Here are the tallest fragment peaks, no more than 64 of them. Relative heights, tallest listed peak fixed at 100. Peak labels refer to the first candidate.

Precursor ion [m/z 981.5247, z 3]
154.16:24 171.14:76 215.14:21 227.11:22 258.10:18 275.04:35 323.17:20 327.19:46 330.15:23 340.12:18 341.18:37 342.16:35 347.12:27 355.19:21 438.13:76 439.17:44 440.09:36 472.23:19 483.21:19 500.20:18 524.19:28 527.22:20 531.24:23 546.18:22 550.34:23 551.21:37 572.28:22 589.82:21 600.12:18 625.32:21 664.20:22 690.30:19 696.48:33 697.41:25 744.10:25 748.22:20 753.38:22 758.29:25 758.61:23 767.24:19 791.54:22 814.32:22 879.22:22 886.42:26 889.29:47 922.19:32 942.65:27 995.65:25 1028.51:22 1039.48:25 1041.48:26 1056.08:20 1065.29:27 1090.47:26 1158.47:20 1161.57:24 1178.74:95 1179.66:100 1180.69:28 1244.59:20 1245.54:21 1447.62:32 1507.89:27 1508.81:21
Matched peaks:
mz,ion
500.20,y4
696.48,y6 +PV
1178.74,y11
625.32,y12²⁺ +A
690.30,y13²⁺ +E
1507.89,y14 +E
546.18,y15³⁺ +Q
275.04,b2 +NC(+57.02)
438.13,b3 +Y
551.21,b4 +L
664.20,b5 +I
258.10,b2-NH3
1508.81,y14 13C
Best hit: NC(+57.02)YLILTDSGGLQEEAPSLGKPVLVLR
Match probability: 0.90
Mods: carbamidomethylation on C2
Precursor mass error: -2.0 ppm
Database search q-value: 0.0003
From protein: UDP-N-acetylglucosamine 2-epimerase (non-hydrolyzing) (Tery_2401, Q112F5)
Residues: 278-304
Taxon: Trichodesmium erythraeum
Observed mass: 2941.552 Da

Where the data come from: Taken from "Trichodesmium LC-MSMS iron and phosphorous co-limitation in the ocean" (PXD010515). Taxon: Trichodesmium erythraeum IMS101. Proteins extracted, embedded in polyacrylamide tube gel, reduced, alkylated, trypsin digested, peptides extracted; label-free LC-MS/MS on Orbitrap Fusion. Sample details: strain: IMS101. The digesting enzyme was trypsin. Acquisition instrument: Orbitrap Fusion. Fragment masses are of low resolution, good to about 0.5 m/z.